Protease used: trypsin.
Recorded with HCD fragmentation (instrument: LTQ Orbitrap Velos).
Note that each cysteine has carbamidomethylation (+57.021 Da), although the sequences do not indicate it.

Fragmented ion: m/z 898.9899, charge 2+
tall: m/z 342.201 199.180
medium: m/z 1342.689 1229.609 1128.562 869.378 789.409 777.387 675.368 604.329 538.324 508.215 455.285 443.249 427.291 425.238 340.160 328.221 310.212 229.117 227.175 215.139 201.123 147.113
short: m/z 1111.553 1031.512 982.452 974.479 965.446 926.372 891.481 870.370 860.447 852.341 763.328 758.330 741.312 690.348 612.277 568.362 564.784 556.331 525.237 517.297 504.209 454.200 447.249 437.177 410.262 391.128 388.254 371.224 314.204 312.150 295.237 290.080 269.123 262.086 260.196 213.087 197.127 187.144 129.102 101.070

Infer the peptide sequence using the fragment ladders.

The precursor has m/z 898.9899 and charge 2+, which gives a neutral mass of 1795.965 Da.

Start at 19.018 (water plus a proton) and follow the y series from the C-terminus:
y1 147.113: +128.095 = K
y2 260.196: +113.083 = L/I
y3 388.254: +128.058 = Q
y4 517.297: +129.043 = E
y5 604.329: +87.032 = S
y6 675.368: +71.039 = A
y7 789.409: +114.041 = N
y8 860.447: +71.038 = A
y9 974.479: +114.032 = N
y10 1031.512: +57.033 = G
y11 1128.562: +97.050 = P
y12 1229.609: +101.047 = T
y13 1342.689: +113.080 = L/I
Delta mass, final y ion to intact peptide (MH+): 454.28 = unidentified residues

From a start of one proton (1.007), the b ions read from the N-terminal end:
b2 227.175: +226.168 = perhaps L/I + L/I
b3 342.201: +115.026 = D
b4 455.285: +113.084 = L/I

Partial sequence: [226.168]DLLTPGNANASEQLK. Any L could be I.

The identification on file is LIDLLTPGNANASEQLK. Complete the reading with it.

- LI: calculated 226.168, observed 226.168
The whole peptide comes to 1795.968 Da, against 1795.965 measured.

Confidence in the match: 0.99
Annotated peaks: y1 147.113, y2 260.196, y3 388.254, y4 517.297, y5 604.329, y6 675.368, y7 789.409, y8 860.447, y9 974.479, y10 1031.512, y11 1128.562, y11 2+ 564.784, y12 1229.609, y13 1342.689, b2 227.175, b3 342.201, b4 455.285, y1-H2O 129.102, y3-NH3 371.224, y15-NH3 2+ 777.387, a2 199.180, a3 314.204, a4 427.291, int. LT-CO 187.144, int. LT-H2O 197.127, int. ID-CO 201.123, int. LT 215.139, int. ID 229.117, int. PGN 269.123, int. LLT-H2O 310.212, int. LLT 328.221, int. PGNA 340.160, int. DLLT 443.249, int. PGNANA 525.237, imm. Q 101.070